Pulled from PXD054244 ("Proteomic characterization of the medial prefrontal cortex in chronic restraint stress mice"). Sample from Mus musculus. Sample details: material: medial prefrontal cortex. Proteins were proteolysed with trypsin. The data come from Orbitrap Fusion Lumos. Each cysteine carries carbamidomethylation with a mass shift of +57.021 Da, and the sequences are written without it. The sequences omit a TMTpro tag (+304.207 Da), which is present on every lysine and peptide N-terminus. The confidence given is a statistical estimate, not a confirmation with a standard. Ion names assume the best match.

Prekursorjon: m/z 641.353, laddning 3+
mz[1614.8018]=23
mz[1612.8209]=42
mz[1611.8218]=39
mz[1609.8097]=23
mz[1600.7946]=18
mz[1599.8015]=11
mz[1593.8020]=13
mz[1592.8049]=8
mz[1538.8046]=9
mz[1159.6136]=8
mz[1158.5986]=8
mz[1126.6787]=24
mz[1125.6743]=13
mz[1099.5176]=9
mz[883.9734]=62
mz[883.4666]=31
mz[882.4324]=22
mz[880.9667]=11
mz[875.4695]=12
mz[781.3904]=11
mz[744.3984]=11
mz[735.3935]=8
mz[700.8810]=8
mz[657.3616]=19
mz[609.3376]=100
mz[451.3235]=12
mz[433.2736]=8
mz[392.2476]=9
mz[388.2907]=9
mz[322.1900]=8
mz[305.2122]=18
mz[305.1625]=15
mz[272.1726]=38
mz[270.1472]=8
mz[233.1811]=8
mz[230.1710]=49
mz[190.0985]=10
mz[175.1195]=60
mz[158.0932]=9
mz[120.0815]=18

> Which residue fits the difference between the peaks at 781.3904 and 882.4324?
That is a gap of 101.0420, so it matches threonine (T) (residue mass 101.0477).

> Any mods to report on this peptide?
No, none to report.

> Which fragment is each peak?
175.1195: y1
322.1900: y2
609.3376: y5
781.3904: y7
882.4324: y8
392.2476: b1
657.3616: b7²⁺
700.8810: b8²⁺
744.3984: b9²⁺
158.0932: y1-NH3
305.1625: y2-NH3
735.3935: b9-H2O²⁺
120.0815: immonium F

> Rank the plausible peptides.
SKSETGDSSIFR [highly likely, 90%]

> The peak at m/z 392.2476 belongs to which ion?
The peak at m/z 392.2476 comes from b1, that is, the first residue (S), charge 1+.